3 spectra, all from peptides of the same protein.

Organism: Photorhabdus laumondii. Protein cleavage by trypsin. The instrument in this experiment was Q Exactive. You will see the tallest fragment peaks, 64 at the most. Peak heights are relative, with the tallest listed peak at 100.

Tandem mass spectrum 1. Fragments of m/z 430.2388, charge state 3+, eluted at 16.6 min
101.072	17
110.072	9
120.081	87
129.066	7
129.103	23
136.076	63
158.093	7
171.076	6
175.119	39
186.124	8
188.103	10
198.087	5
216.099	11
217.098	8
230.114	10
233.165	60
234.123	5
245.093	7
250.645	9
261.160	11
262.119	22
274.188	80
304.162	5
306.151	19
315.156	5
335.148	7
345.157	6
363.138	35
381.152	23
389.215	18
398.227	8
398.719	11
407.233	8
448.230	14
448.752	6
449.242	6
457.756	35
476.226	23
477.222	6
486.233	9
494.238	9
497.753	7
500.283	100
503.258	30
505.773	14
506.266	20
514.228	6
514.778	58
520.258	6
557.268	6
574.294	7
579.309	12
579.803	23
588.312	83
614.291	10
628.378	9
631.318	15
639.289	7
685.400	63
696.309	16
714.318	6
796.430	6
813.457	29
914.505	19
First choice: IFNTQGKPVER, probability 0.99
Labelled peaks: 500.28 [y4], 120.08 [imm. F], 588.31 [y10^2], 685.40 [y6], 233.17 [a2], 514.78 [y9^2], 175.12 [y1], 457.76 [y8^2], 813.46 [y7], 579.80 [y10-17^2], 262.12 [internal FN], 506.27 [y9-17^2], 914.51 [y8], 101.07 [imm. Q], 505.77 [y9-18^2], 579.31 [y10-18^2], 398.72 [y7-17^2], 261.16 [b2], 216.10 [internal NT], 188.10 [internal NT-28], 230.11 [internal TQ], 250.65 [y4^2], 628.38 [y5], 407.23 [y7^2], 398.23 [y7-18^2], 186.12 [internal GK], 158.09 [y1-17], 448.75 [y8-18^2], 449.24 [y8-17^2], 796.43 [y7-17], 304.16 [y2], 198.09 [internal NT-18], 234.12 [internal FN-28]
Probably co-isolated: ENHLYGANDVR (3+, m/z 429.87): 274.19 [y2], 381.15 [b3], 389.22 [y3], 494.24 [b4], 503.26 [y4], 574.29 [y5], 631.32 [y6], 714.32 [b6]

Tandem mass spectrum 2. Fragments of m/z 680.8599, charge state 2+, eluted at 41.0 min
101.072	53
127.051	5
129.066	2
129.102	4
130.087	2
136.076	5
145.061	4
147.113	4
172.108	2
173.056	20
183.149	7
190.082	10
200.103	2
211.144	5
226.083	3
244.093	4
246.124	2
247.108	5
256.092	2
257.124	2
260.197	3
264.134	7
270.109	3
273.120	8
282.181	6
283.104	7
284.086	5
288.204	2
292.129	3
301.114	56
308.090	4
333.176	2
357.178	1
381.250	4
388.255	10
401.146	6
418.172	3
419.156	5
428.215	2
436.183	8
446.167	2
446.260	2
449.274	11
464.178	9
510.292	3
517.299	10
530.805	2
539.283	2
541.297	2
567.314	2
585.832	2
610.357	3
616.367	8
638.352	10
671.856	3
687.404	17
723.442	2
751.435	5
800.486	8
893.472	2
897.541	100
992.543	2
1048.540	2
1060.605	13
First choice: GDQYPIAVEGALK, probability 0.99
Labelled peaks: 897.54 [y9], 301.11 [b3], 101.07 [imm. Q], 173.06 [b2], 687.40 [y7], 1060.61 [y10], 449.27 [y9^2], 517.30 [y5], 388.26 [y4], 464.18 [b4], 436.18 [a4], 800.49 [y8], 616.37 [y6], 273.12 [a3], 183.15 [internal PI-28], 264.13 [internal QY-28], 283.10 [b3-18], 282.18 [internal PIA], 136.08 [imm. Y], 284.09 [b3-17], 211.14 [internal PI], 147.11 [y1], 381.25 [internal PIAV], 145.06 [a2], 244.09 [internal DQ], 129.10 [y1-18], 510.29 [internal PIAVE], 671.86 [prec-18^2], 260.20 [y2], 292.13 [internal QY], 129.07 [internal GA], 585.83 [y11-18^2], 530.81 [y10^2], 567.31 [internal PIAVEG], 446.17 [b4-18], 130.09 [y1-17], 357.18 [internal AVEG]

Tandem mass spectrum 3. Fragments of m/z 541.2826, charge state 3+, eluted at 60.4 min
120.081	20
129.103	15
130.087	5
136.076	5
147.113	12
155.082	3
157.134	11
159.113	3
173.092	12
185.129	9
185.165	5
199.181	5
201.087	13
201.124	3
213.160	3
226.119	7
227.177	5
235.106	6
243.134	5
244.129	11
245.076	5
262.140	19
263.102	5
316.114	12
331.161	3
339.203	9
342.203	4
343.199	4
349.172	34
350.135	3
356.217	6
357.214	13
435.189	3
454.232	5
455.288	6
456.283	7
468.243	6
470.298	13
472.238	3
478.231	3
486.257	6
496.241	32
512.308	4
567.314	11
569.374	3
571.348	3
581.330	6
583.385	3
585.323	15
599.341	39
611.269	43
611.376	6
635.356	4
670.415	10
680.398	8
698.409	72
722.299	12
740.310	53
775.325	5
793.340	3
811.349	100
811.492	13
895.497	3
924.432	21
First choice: DKIIEVLAEDFSDK, probability 0.99
Labelled peaks: 811.35 [y7], 698.41 [b6], 740.31 [y6], 611.27 [y5], 599.34 [b5], 349.17 [y3], 496.24 [y4], 924.43 [y8], 120.08 [imm. F], 262.14 [y2], 129.10 [y1-18], 201.09 [internal AE], 357.21 [b3], 470.30 [b4], 811.49 [b7], 147.11 [y1], 722.30 [y6-18], 173.09 [internal AE-28], 316.11 [internal AED], 157.13 [internal LA-28], 244.13 [b2], 670.42 [a6], 339.20 [b3-18], 185.13 [internal LA], 680.40 [b6-18], 226.12 [b2-18], 235.11 [internal FS], 356.22 [internal IIE], 455.29 [internal IIEV], 581.33 [b5-18], 185.17 [internal VL-28], 130.09 [y1-17], 199.18 [internal II-28], 245.08 [internal ED], 263.10 [internal DF], 227.18 [internal II], 243.13 [internal IE], 342.20 [internal IEV], 350.14 [internal DFS], 213.16 [internal VL], 571.35 [a5], 331.16 [y3-18], 793.34 [y7-18], 478.23 [y4-18]

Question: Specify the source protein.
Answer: Glutamine--fructose-6-phosphate aminotransferase [isomerizing] (glmS, Q7NA97).

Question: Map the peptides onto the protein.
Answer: IFNTQGKPVER (222-232), DKIIEVLAEDFSDK (452-465), GDQYPIAVEGALK (474-486).

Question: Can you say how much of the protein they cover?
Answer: Of 609 residues, they cover 38 (6%).